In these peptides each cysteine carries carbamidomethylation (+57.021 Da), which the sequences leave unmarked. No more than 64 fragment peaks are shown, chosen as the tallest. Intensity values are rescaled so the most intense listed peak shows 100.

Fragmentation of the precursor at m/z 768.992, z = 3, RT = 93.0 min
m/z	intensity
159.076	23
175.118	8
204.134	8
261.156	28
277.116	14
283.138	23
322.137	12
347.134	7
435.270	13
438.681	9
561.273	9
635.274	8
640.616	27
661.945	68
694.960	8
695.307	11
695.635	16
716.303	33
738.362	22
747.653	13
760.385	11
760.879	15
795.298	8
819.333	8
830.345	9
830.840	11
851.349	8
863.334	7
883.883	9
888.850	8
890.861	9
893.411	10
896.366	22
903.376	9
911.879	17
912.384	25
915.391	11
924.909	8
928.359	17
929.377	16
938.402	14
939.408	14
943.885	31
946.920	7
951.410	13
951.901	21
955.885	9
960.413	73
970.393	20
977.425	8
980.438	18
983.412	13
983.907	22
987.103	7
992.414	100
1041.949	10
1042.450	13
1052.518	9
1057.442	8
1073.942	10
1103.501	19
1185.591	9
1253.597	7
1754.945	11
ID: SAYPGQITSNM(ox)FCAGYLEGGK, carrying a calcium ion in place of two protons (+37.947 Da) at an undetermined site
Reliability: outside chance
Competing matches: SAYP(ox)GQITSNMFCAGYLEGGK + a calcium ion in place of two protons (+37.947 Da) (site open) (outside chance)
Too few site-determining ions to place the modification firmly.
Precursor neutral mass: 2303.954 Da
Ions assigned for the leading candidate:
159.08: b2
204.13: y2
261.16: y3
283.14: int. PGQ
322.14: b3
661.95: y18^3
716.30: y19^3
747.65: precursor-CH4SO^3
851.35: y15^2
915.39: y16^2
943.89: y17^2
960.41: y18-CH4SO^2
983.41: y18-H2O^2
983.91: y18-NH3^2
992.41: y18^2
1041.95: y19-CH4SO^2
1042.45: y19-CH4SO^2 M+1
1073.94: y19^2

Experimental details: The biological material was derived from Mus musculus. Retinal proteomes of inherited retinal degeneration mouse models were compared with age- and sex-matched wild-type mice to find shared disease pathways and possible drug targets in retinitis pigmentosa. This set holds the rd10 cohort reared in darkness to postnatal day 28, then moved to cyclic light and sampled at postnatal day 38, with 6 rd10 and 6 wild-type retinas analysed by data-dependent acquisition. Conditions of this sample: material: retina; genotype: wild type; health: healthy; time: postnatal day 38; setting: dark rearing to postnatal day 28, then cyclic light rearing for 9 days; sex: male. The peptides come from proteins digested with trypsin. Tandem mass spectra were obtained on Q Exactive by means of HCD fragmentation.